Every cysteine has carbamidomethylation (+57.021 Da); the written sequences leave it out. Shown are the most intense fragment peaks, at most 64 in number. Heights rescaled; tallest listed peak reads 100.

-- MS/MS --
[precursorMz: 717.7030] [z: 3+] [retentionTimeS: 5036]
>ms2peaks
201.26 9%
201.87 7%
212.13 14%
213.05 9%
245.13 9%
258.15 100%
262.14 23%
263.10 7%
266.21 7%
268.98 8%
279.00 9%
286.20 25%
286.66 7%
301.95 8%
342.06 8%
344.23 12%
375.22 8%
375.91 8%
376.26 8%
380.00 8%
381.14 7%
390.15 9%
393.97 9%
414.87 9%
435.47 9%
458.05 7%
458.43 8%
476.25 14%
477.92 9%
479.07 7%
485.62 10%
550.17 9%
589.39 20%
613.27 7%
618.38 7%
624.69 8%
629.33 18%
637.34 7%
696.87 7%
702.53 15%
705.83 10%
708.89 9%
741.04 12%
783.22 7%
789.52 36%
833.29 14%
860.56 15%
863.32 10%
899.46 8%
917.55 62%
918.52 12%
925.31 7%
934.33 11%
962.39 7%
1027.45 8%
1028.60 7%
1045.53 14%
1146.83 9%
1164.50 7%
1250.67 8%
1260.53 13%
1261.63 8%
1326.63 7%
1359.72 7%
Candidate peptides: none found

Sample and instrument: The digestion used trypsin. Fragmentation technique: HCD. Fragment tolerance: 0.5 m/z.